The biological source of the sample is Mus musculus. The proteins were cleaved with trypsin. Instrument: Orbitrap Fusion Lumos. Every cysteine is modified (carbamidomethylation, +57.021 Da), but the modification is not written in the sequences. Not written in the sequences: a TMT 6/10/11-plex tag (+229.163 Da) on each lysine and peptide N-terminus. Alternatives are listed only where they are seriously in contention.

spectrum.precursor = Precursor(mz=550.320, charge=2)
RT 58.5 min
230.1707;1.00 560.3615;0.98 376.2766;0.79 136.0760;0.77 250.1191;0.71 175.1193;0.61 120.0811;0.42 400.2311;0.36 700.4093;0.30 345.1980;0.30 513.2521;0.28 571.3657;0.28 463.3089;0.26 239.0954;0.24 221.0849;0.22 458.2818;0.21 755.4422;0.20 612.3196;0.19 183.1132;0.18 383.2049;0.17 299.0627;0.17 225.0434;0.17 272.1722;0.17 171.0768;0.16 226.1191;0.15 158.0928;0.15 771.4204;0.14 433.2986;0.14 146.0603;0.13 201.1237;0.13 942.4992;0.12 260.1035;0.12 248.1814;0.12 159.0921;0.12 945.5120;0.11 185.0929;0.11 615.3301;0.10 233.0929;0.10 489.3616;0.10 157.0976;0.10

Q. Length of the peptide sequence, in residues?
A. Length: 7 residues.

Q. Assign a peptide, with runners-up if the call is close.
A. DILEPQR
Estimated probability: 0.95

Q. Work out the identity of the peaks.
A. 158.0928 (y1-NH3) | 175.1193 (y1) | 230.1707 (cleaved tag) | 345.1980 (b1) | 383.2049 (y3-NH3) | 400.2311 (y3) | 458.2818 (b2) | 571.3657 (b3) | 700.4093 (b4) | 755.4422 (y6)

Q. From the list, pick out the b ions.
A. b1, b2, b3 and b4.

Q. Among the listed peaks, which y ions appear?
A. y1, y3 and y6.

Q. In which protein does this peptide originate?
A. Neurobeachin (Nbea, Q9EPN1), residues 1571 to 1577.